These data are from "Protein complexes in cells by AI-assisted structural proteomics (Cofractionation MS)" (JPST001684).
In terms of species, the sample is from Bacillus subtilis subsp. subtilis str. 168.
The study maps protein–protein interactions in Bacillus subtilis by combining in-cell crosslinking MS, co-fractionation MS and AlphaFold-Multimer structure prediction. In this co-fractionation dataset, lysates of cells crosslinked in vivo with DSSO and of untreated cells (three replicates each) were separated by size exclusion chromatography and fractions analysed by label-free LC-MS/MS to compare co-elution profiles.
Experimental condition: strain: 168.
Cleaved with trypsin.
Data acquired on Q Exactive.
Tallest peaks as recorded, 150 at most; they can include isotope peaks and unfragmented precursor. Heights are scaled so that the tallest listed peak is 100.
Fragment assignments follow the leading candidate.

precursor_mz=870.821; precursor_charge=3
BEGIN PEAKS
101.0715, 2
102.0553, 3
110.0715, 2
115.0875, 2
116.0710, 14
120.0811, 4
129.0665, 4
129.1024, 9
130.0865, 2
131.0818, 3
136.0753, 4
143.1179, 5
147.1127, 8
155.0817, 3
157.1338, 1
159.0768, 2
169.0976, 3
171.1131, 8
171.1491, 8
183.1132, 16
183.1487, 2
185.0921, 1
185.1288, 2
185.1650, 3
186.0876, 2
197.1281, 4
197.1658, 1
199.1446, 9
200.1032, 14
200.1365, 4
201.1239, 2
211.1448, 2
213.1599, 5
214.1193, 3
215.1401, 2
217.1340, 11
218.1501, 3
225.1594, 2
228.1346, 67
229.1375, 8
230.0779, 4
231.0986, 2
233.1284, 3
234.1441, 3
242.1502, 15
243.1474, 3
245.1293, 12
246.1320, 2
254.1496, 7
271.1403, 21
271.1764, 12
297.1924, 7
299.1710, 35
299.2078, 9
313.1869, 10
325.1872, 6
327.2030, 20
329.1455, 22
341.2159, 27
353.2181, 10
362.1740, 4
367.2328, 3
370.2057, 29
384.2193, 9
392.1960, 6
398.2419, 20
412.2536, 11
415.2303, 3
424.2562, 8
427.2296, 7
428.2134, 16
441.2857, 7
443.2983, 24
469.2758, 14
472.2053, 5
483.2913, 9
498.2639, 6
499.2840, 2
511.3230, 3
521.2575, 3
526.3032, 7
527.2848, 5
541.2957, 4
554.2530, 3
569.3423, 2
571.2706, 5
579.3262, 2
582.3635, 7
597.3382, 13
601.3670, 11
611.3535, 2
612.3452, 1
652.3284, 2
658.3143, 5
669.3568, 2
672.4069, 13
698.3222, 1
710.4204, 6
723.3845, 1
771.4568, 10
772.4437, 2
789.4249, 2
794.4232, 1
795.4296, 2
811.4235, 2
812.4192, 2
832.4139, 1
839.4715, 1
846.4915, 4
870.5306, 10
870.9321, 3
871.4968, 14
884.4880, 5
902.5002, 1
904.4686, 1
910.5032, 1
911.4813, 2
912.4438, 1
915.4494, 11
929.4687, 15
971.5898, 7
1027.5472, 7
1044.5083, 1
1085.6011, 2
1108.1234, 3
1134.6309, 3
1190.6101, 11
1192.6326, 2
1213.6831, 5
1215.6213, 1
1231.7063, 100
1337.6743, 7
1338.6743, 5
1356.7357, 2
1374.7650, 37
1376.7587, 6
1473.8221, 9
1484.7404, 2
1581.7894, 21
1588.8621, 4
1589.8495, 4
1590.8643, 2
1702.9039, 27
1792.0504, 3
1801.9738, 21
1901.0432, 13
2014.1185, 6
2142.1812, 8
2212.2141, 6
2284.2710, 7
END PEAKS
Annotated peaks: y12 1231.7063 | b3 228.1346 | b4 341.2159 | y4 443.2983 | int(VND) 329.1455 | int(AAGA) 271.1403 | int(VVAG) 327.2030 | int(TPAK) 398.2419 | int(VVND) 428.2134 | int(GAI) 242.1502 | int(AAG) 200.1032 | y7 672.4069 | b5 412.2536 | y6 601.3670 | int(VVN) 313.1869 | b6 483.2913 | y1-H2O 129.1024 | b3 isotope 229.1375 | y1 147.1127 | y10 971.5898 | y20-NH3++ 1027.5472 | int(PAK) 297.1924 | y12-H2O 1213.6831 | Y immonium 136.0753 | a3 200.1365 | int(PYT) 362.1740 | b2 129.0665 | E immonium 102.0553 | y1-NH3 130.0865 | a2 101.0715 | b8 611.3535
Candidate: GAVIAAGAIVVNDVEPYTVVAGTPAKK
Estimated confidence: 85%
Theoretical neutral mass: 2609.4429 Da; Explained intensity: 40%; Cleavages seen: 12 of 26; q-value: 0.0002; Protein match: 2,3,4,5-tetrahydropyridine-2,6-dicarboxylate N-acetyltransferase (dapD, A0AAX3RHN1)